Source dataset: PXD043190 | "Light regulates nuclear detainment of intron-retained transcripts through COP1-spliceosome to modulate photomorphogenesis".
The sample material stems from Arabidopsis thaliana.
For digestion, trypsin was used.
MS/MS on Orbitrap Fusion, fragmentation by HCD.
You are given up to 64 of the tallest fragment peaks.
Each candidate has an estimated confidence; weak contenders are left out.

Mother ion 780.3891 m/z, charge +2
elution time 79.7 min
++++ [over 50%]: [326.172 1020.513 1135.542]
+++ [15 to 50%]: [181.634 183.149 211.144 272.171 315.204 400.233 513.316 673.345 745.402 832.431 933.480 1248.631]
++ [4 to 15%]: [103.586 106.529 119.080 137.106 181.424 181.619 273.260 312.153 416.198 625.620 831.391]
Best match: VDPLDSTSTMLQPR, 0.99
Modified residues: none; Molecular formula: C65H110N18O24S; Monoisotopic mass: 1558.7661 Da; Mass error: -1.6 ppm; Matched intensity: 79%; Backbone bonds with an ion: 10 of 13
Annotation:
- y10, 1135.542
- y9, 1020.513
- internal DPL, 326.172
- y12^2+, 673.345
- y7, 832.431
- internal PL-28, 183.149
- y8, 933.480
- y11, 1248.631
- y2, 272.171
- internal PL, 211.144
- y3, 400.233
- y4, 513.316
- y6, 745.402
- b3, 312.153